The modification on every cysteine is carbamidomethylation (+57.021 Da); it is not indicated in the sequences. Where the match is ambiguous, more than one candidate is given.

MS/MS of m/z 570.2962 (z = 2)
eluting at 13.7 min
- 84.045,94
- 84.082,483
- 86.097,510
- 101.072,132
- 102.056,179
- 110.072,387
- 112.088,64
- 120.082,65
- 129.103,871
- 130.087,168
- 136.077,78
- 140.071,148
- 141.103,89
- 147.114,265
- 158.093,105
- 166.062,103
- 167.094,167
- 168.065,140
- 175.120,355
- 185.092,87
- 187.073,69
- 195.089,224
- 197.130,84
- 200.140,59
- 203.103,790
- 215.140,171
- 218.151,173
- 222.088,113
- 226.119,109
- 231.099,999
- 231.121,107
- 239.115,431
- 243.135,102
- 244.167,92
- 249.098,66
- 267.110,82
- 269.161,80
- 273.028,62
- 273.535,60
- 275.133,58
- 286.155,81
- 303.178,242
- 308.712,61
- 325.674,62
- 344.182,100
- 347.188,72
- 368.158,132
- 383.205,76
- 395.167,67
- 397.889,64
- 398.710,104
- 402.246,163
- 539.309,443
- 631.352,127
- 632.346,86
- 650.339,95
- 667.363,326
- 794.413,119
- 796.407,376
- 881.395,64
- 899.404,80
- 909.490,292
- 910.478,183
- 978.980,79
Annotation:
175.120: y1
303.178: y2
402.246: y3
539.309: y4
667.363: y5
796.407: y6
398.710: y6++
909.490: y7
231.099: b2
344.182: b3
158.093: y1-NH3
286.155: y2-NH3
650.339: y5-NH3
325.674: y5-NH3++
203.103: a2
215.140: int(EL-CO)
243.135: int(EL)
395.167: int(EQH)
84.045: imm E-H2O
86.097: imm L/I
101.072: imm Q
102.056: imm E
110.072: imm H
112.088: imm R-NH3
Best hit: TELEQHVQR
How sure: 99%
Molecular formula: C47H78N16O17 | Error: +4.2 ppm | Explained intensity: 52% | Cleavages seen: 7 of 8 | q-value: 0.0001 | Neutral mass: 1138.578 Da | Stretches of unproven order: T1-E2

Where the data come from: The study's record names Candidatus Kuenenia stuttgartensis and Candidatus Brocadia sapporoensis. Recorded for this sample: material: enrichment culture biomass. Enzyme used for proteolysis: trypsin. Instrument: Q Exactive, HCD.